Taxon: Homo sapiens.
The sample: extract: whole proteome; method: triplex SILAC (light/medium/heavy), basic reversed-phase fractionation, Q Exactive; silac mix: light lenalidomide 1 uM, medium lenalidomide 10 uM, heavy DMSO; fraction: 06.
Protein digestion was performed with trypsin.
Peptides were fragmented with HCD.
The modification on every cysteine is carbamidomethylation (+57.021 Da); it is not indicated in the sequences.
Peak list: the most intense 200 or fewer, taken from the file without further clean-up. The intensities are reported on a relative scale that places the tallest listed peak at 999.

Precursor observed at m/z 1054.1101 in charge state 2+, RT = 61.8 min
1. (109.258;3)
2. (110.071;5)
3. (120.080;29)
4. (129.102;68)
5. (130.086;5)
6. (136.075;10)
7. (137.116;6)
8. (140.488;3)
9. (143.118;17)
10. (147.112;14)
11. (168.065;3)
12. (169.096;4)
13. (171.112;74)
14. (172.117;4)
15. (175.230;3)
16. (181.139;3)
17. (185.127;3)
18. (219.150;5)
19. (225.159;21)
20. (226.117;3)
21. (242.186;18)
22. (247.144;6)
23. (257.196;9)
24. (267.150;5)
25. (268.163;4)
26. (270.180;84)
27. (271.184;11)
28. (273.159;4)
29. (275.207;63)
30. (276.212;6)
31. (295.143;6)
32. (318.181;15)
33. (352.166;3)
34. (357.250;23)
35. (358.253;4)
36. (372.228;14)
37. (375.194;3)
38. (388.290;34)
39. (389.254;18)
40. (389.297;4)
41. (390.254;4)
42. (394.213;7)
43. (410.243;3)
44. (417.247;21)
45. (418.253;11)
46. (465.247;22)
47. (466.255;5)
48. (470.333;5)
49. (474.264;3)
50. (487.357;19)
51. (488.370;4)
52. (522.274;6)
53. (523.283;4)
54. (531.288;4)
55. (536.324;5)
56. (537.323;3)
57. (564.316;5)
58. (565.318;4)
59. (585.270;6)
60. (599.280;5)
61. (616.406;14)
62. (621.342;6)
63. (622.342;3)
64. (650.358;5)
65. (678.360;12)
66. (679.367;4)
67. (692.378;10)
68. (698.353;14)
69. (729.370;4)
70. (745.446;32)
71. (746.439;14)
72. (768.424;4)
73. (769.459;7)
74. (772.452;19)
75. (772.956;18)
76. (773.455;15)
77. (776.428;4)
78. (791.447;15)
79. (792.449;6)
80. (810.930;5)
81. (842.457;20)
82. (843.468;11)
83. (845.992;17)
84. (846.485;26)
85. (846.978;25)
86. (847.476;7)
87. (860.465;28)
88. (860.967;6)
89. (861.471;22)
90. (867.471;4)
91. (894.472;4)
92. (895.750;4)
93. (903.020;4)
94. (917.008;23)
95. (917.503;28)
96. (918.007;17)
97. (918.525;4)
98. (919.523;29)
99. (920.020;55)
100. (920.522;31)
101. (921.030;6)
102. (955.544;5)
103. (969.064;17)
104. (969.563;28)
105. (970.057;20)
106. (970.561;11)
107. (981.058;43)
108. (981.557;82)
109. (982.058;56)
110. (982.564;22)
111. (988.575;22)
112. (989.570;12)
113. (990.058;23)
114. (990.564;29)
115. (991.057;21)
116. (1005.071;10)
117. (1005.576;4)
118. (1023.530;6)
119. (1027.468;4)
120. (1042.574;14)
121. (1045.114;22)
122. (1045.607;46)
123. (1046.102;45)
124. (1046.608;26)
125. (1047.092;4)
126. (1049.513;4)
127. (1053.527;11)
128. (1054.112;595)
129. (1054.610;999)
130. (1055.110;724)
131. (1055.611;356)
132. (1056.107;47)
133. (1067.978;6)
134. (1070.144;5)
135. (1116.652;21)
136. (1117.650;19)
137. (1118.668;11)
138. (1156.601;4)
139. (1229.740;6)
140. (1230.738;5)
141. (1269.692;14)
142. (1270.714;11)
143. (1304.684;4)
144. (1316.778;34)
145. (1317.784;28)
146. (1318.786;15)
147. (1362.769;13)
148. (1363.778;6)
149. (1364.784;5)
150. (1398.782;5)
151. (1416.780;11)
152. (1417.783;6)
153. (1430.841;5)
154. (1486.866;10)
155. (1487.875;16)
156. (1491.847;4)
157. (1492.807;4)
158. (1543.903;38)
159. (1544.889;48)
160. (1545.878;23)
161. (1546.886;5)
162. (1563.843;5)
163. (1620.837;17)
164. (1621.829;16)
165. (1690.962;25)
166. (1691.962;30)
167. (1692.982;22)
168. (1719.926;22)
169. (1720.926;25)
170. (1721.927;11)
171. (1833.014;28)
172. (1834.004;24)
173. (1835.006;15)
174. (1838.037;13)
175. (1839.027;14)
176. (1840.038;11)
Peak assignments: imm(F) at 120.08, y1-H2O at 129.10, y1-NH3 at 130.09, a2 at 143.12, y1 at 147.11, b2 at 171.11, b2 iso1 at 172.12, int VF-CO at 219.15, a3 at 242.19, int VF at 247.14, y2-H2O at 257.20, int FF-CO at 267.15, b3 at 270.18, b3 iso1 at 271.18, y2 at 275.21, y2 iso1 at 276.21, int FF at 295.14, int AVF at 318.18, int FFG at 352.17, y3 at 388.29, a4 at 389.25, y3 iso1 at 389.30, a4 iso1 at 390.25, int VFF at 394.21, b4 at 417.25, b4 iso1 at 418.25, int AVFF at 465.25, y4-NH3 at 470.33, y4 at 487.36, a5 at 536.32, a5 iso1 at 537.32, b5 at 564.32, b5 iso1 at 565.32, y5 at 616.41, b6 at 621.34, b6 iso1 at 622.34, b7 at 678.36, b7 iso1 at 679.37, y6 at 745.45, y14^2+ at 772.45, y14^2+ iso1 at 772.96, y14^2+ iso2 at 773.46, b8 at 791.45, b8 iso1 at 792.45, b15^2+ at 810.93, y7-H2O at 842.46, y7-H2O iso1 at 843.47, y15^2+ at 845.99, y7 at 860.47, y7 iso1 at 861.47, b17^2+ at 917.01, b17^2+ iso1 at 917.50, b17^2+ iso2 at 918.01, y16^2+ at 919.52, y16^2+ iso1 at 920.02, y16^2+ iso2 at 920.52, y16^2+ iso3 at 921.03, y17^2+ at 969.06, y17^2+ iso1 at 969.56, y17^2+ iso2 at 970.06, y17^2+ iso3 at 970.56, b18^2+ at 981.06, b18^2+ iso1 at 981.56, b18^2+ iso2 at 982.06, b18^2+ iso3 at 982.56, y8 at 988.58, y8 iso1 at 989.57, p-H2O^2+ at 1045.11, p-NH3^2+ at 1045.61, p-NH3^2+ iso1 at 1046.10, p-NH3^2+ iso2 at 1046.61, p^2+ at 1054.11, p^2+ iso1 at 1054.61, p^2+ iso2 at 1055.11, p^2+ iso3 at 1055.61, y9 at 1116.65, y9 iso1 at 1117.65, y10 at 1229.74, y10 iso1 at 1230.74, y11 at 1316.78, y11 iso1 at 1317.78, y11 iso2 at 1318.79, b13 at 1362.77, b13 iso1 at 1363.78, b13 iso2 at 1364.78, y13 at 1486.87, y13 iso1 at 1487.88, y14 at 1543.90, b15 at 1620.84, b15 iso1 at 1621.83, y15 at 1690.96, y15 iso1 at 1691.96, b16 at 1719.93, b16 iso1 at 1720.93, b16 iso2 at 1721.93, b17 at 1833.01, b17 iso1 at 1834.00, b17 iso2 at 1835.01, y16 at 1838.04, y16 iso1 at 1839.03, y16 iso2 at 1840.04
Candidates:
1) VAVFFGGLSIKKDEEVLKK (prob. 0.99)
Chemical formula: C99H163N23O27
Monoisotopic mass: 2106.2089 Da
Mass error: -1.5 ppm
Explained intensity: 87%
Bond coverage: 17 of 18
From protein: Spliceosome RNA helicase DDX39B (DDX39B, Q13838)
Residues: 145-163
Precursor neutral mass: 2106.206 Da
Order taken from the database: V1-A2